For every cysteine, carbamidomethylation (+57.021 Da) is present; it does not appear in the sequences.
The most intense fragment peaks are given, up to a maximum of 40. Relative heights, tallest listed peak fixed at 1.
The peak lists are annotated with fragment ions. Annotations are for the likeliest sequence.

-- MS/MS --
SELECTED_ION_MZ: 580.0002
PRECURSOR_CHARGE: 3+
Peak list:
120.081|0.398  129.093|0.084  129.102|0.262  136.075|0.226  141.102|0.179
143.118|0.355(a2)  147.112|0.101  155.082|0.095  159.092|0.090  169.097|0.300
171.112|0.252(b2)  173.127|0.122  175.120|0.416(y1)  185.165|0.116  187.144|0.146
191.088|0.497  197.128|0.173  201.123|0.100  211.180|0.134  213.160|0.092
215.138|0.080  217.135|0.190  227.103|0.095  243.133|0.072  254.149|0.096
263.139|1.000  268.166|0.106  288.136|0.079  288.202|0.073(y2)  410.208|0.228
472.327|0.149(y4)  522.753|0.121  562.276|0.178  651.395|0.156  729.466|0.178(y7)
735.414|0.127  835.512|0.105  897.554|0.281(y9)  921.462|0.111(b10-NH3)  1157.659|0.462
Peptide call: IGNAVGLDTPASAVALLR
Confidence: strong, 90%
Chemical formula: C76H132N22O24; Calculated monoisotopic mass: 1736.9785 Da; Precursor error: +0.2 ppm; Explained intensity: 23%; Bond coverage: 6 of 17; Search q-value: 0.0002; Protein's organism: Streptomyces rimosus; Order not fixed by the main ion series: I1-G2, N3-T9, P10-A11, S12-V14, A15-L16

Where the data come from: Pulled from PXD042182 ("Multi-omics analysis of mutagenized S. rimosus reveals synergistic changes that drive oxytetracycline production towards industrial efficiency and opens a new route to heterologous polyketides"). The sample was obtained from Streptomyces rimosus subsp. rimosus. Recorded for this sample: material: cells. Digestion enzyme: trypsin. The instrument used was Q Exactive HF. The peak lists were processed by MaxQuant, which moves fragments of known charge to their 1+ m/z.